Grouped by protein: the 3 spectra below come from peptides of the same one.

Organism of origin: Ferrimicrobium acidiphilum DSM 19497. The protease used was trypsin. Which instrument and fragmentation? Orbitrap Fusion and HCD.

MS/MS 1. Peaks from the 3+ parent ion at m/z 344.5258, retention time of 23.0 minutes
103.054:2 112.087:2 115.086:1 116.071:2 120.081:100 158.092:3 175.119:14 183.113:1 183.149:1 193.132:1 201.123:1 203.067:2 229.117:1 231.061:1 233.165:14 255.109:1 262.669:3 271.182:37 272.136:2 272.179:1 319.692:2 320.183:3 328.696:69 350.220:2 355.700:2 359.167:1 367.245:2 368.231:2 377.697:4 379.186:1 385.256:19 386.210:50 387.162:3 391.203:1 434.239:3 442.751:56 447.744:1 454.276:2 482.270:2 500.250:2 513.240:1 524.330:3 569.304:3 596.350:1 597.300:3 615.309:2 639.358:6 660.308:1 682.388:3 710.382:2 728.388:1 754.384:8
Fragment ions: imm R-NH3 at 112.087; imm F at 120.081; y(1)-NH3 at 158.092; y(1) at 175.119; y(3)^2+ at 193.132; LD-CO internal at 201.123; DD-CO internal at 203.067; LD internal at 229.117; DD internal at 231.061; a(2) at 233.165; y(4)-NH3^2+ at 262.669; y(4)^2+ at 271.182; DR internal at 272.136; y(5)-H2O^2+ at 319.692; y(5)-NH3^2+ at 320.183; y(5)^2+ at 328.696; y(3)-H2O at 367.245; y(3)-NH3 at 368.231; y(6)-NH3^2+ at 377.697; y(3) at 385.256; y(6)^2+ at 386.210; DDR internal at 387.162; y(7)-NH3^2+ at 434.239; y(7)^2+ at 442.751; DRPI internal at 482.270; LDDR internal at 500.250; y(4)-NH3 at 524.330; y(5)-NH3 at 639.358; y(6)-NH3 at 754.384
Potential peptides:
  FLDDRPIR [99%]

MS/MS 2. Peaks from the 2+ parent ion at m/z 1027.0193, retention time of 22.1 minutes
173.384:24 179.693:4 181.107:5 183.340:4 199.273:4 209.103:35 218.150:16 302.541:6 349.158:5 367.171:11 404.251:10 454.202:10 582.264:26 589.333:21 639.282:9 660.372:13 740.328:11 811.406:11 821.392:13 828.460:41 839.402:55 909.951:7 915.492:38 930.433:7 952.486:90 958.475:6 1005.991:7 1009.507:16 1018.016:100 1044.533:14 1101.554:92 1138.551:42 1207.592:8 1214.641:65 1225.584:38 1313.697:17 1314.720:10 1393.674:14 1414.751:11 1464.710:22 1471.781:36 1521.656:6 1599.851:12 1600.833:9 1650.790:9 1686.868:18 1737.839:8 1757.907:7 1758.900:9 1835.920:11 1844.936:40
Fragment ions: a(2) at 181.107; b(2) at 209.103; y(2) at 218.150; b(4)-H2O at 349.158; b(4) at 367.171; y(4) at 404.251; b(5) at 454.202; b(6) at 582.264; y(6) at 589.333; b(7) at 639.282; y(7) at 660.372; b(8) at 740.328; a(9) at 811.406; b(9)-H2O at 821.392; y(9) at 828.460; b(9) at 839.402; y(10) at 915.492; b(10) at 952.486; b(11) at 1009.507; p-H2O^2+ at 1018.016; y(11) at 1044.533; y(12) at 1101.554; b(12) at 1138.551; y(13) at 1214.641; b(13) at 1225.584; y(14) at 1313.697; b(15) at 1393.674; y(15) at 1414.751; b(16) at 1464.710; y(16) at 1471.781; y(17) at 1599.851; y(18) at 1686.868; y(19) at 1757.907; y(19) iso1 at 1758.900; y(20) at 1844.936
Potential peptides:
  HASASQGTVIGESPAAGQSVAK [99%]

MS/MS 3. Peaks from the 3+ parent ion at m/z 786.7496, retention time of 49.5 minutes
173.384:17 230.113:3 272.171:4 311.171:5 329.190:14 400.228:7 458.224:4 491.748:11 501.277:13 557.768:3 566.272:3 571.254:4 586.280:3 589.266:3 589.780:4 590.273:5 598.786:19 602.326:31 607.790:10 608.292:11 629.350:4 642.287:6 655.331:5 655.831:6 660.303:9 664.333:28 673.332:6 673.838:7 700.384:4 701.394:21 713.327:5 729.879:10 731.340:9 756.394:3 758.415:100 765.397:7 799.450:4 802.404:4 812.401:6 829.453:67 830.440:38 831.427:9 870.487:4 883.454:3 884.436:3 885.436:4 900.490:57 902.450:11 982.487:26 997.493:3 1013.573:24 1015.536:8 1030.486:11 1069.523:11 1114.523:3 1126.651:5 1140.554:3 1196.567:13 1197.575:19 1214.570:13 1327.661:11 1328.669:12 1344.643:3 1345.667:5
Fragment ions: b(3) at 230.113; y(2) at 272.171; b(4)-H2O at 311.171; y(3) at 329.190; y(4) at 400.228; b(5) at 458.224; y(5) at 501.277; b(6)-H2O at 571.254; b(6) at 589.266; y(6) at 602.326; b(7)-H2O at 642.287; b(7) at 660.303; y(7) at 701.394; b(8)-H2O at 713.327; b(8) at 731.340; y(8) at 758.415; b(9)-H2O at 812.401; y(9) at 829.453; y(10) at 900.490; y(11) at 1013.573; y(21)^2+ at 1015.536; b(11) at 1030.486; y(12) at 1126.651; b(13)-H2O at 1214.570; b(14)-H2O at 1327.661; b(14)-H2O iso1 at 1328.669; b(14) at 1345.667
Potential peptides:
  AGTVEMAAVAETTLLAAGVTTAGPR [99%]

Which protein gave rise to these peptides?
non-specific serine/threonine protein kinase (pknB1, A0A0D8FTE6).

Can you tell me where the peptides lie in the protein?
FLDDRPIR (274-281), AGTVEMAAVAETTLLAAGVTTAGPR (282-306), HASASQGTVIGESPAAGQSVAK (469-490).

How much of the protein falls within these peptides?
Residues covered: 55; residues in the protein: 660; coverage: 8%.